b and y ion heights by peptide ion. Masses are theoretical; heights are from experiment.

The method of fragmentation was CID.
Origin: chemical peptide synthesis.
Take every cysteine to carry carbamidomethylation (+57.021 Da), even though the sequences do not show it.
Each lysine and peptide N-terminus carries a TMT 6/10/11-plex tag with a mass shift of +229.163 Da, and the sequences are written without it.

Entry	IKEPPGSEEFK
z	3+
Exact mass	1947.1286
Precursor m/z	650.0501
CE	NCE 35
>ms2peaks
picco 343.254: 7 "b1"
picco 350.760: 10 "b2++"
picco 376.276: 10 "y1"
picco 415.281: 100 "b3++"
picco 463.245: 1 "y6++"
picco 463.807: 23 "b4++"
picco 512.334: 9 "b5++"
picco 523.344: 23 "y2"
picco 540.845: 13 "b6++"
picco 560.298: 34 "y8++"
picco 584.361: 15 "b7++"
picco 652.387: 2 "y3"
picco 700.512: 7 "b2"
picco 713.403: 31 "b9++"
picco 781.429: 7 "y4"
picco 786.937: 9 "b10++"
picco 803.448: 21 "y10++"
picco 829.555: 30 "b3"
picco 868.461: 7 "y5"
picco 925.483: 12 "y6"
picco 926.608: 6 "b4"
picco 1022.536: 12 "y7"
picco 1023.660: 6 "b5"
picco 1119.588: 38 "y8"
picco 1248.631: 1 "y9"
$$$$

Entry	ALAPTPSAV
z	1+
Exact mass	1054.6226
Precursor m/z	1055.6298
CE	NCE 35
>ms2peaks
picco 301.207: 7 "b1"
picco 373.208: 17 "y4"
picco 414.291: 39 "b2"
picco 474.256: 2 "y5"
picco 485.328: 100 "b3"
picco 571.309: 21 "y6"
picco 582.381: 6 "b4"
picco 642.346: 18 "y7"
picco 683.429: 82 "b5"
picco 755.430: 8 "y8"
picco 867.514: 24 "b7"
picco 938.551: 49 "b8"
$$$$

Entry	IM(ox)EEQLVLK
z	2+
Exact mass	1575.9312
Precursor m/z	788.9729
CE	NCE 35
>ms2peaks
picco 343.254: 33 "b1"
picco 376.276: 100 "y1"
picco 489.360: 100 "y2"
picco 588.428: 33 "y3"
picco 701.512: 33 "y4"
picco 748.375: 67 "b4"
picco 958.613: 33 "y6"
picco 989.518: 33 "b6"
picco 1087.656: 33 "y7"
picco 1088.586: 67 "b7"
picco 1201.670: 33 "b8"
$$$$

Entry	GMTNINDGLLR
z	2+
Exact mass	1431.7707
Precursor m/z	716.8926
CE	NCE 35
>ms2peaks
picco 287.192: 5 "b1"
picco 288.203: 2 "y2"
picco 344.193: 2 "y6++"
picco 400.735: 2 "y7++"
picco 418.232: 5 "b2"
picco 457.756: 3 "y8++"
picco 458.309: 99 "y4"
picco 508.280: 2 "y9++"
picco 519.280: 4 "b3"
picco 573.336: 4 "y5"
picco 633.323: 12 "b4"
picco 687.378: 5 "y6"
picco 746.407: 8 "b5"
picco 800.462: 6 "y7"
picco 860.450: 5 "b6"
picco 914.505: 4 "y8"
picco 975.477: 100 "b7"
picco 1015.553: 8 "y9"
picco 1032.498: 8 "b8"
picco 1145.582: 11 "b9"
picco 1146.594: 7 "y10"
picco 1258.666: 11 "b10"
$$$$

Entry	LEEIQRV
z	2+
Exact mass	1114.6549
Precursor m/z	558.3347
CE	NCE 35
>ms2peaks
picco 258.169: 3 "y4++"
picco 274.187: 3 "y2"
picco 343.254: 20 "b1"
picco 402.246: 16 "y3"
picco 472.297: 42 "b2"
picco 499.795: 72 "b6++"
picco 515.330: 59 "y4"
picco 601.339: 100 "b3"
picco 644.373: 34 "y5"
picco 714.424: 53 "b4"
picco 773.415: 29 "y6"
picco 842.482: 39 "b5"
$$$$

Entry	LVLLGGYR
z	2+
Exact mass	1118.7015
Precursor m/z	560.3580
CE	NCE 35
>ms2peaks
picco 175.119: 12 "y1"
picco 338.182: 2 "y2"
picco 343.254: 49 "b1"
picco 395.204: 3 "y3"
picco 442.323: 75 "b2"
picco 452.225: 20 "y4"
picco 555.407: 3 "b3"
picco 565.309: 7 "y5"
picco 668.491: 42 "b4"
picco 678.393: 50 "y6"
picco 725.512: 28 "b5"
picco 777.462: 100 "y7"
picco 782.534: 58 "b6"
picco 945.597: 27 "b7"
$$$$

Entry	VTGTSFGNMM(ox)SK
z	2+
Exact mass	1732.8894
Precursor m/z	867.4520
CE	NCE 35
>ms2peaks
picco 329.239: 100 "b1"
picco 675.387: 100 "b5"
picco 822.456: 50 "b6"
picco 912.448: 50 "y6"
picco 993.520: 50 "b8"
picco 1304.618: 50 "y10"
picco 1405.665: 100 "y11"
$$$$

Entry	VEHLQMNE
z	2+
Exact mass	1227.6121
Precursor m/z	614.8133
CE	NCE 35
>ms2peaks
picco 262.103: 8 "y2"
picco 329.239: 2 "b1"
picco 354.716: 7 "b4++"
picco 393.144: 14 "y3"
picco 418.745: 100 "b5++"
picco 458.281: 8 "b2"
picco 484.265: 52 "b6++"
picco 521.202: 9 "y4"
picco 541.287: 72 "b7++"
picco 595.340: 29 "b3"
picco 634.286: 4 "y5"
picco 708.424: 48 "b4"
picco 771.345: 4 "y6"
picco 836.483: 52 "b5"
picco 900.388: 1 "y7"
picco 967.523: 16 "b6"
$$$$